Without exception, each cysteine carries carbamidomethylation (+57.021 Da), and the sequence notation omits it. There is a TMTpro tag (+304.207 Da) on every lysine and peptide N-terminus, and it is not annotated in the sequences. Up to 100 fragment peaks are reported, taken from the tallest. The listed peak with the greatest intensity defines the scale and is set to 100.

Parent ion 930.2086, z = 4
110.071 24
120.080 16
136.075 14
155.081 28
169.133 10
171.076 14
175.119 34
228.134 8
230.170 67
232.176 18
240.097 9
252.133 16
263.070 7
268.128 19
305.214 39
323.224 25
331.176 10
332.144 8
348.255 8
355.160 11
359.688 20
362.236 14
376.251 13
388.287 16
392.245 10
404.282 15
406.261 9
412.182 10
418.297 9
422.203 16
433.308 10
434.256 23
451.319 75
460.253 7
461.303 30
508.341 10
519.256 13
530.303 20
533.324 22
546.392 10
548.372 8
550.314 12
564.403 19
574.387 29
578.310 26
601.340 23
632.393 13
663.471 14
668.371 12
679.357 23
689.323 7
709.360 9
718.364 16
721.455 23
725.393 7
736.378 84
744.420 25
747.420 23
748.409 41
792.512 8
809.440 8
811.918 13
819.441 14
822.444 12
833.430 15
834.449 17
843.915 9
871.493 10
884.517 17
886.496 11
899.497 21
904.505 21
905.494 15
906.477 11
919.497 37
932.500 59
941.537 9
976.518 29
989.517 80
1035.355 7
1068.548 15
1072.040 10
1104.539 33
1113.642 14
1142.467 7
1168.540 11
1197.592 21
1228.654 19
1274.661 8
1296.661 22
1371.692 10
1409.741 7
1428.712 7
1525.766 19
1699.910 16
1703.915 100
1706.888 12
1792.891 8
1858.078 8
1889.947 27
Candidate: not identified

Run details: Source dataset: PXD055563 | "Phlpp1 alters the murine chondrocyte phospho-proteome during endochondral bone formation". Sample from Mus musculus. Sample details: material: chondrocytes; extract: total protein (unenriched); fraction: 09. The digest was prepared with trypsin. Data were collected on Orbitrap Fusion Lumos.